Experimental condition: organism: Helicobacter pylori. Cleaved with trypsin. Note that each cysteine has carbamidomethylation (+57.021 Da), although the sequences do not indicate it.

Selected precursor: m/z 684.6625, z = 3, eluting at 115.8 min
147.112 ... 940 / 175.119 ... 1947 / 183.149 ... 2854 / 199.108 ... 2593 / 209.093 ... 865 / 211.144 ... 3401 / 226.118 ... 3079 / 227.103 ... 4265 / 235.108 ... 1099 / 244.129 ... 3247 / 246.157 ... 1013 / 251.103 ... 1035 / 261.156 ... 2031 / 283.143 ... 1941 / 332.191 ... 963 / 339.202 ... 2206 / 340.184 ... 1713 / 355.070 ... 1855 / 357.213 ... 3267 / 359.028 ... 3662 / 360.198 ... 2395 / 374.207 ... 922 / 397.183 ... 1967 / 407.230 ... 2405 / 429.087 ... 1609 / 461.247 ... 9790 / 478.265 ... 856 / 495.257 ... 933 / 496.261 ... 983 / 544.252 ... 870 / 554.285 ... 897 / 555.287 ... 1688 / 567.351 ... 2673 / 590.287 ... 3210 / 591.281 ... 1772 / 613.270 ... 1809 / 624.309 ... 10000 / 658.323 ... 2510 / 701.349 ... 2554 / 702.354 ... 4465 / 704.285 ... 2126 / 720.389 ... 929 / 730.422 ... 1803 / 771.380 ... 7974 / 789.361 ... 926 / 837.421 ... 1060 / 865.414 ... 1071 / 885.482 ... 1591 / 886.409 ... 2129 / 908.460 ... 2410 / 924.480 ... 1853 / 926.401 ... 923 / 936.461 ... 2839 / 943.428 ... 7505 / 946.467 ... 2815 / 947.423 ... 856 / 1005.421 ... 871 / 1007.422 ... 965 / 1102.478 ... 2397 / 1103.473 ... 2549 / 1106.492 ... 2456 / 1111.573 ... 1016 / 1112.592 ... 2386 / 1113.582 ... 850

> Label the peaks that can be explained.
175.119	y(1) +R
246.157	y(2) +A
360.198	y(3) +N
461.247	y(4) +T
624.309	y(5) +Y
771.380	y(6) +F
886.409	y(7) +D
943.428	y(8) +G
1106.492	y(9) +Y
244.129	b(2) +DK
357.213	b(3) +I
567.351	b(5) +PL
730.422	b(6) +Y
555.287	b(9)(2+) +TDY
926.401	y(8)-NH3
226.118	b(2)-H2O
227.103	b(2)-NH3
339.202	b(3)-H2O
340.184	b(3)-NH3
407.230	b(7)-H2O(2+)
183.149	IP-CO internal
211.144	IP internal
374.207	PLY internal
590.287	PLYTD internal

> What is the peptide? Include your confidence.
DKIPLYTDYGDFYTNAR, probability 99%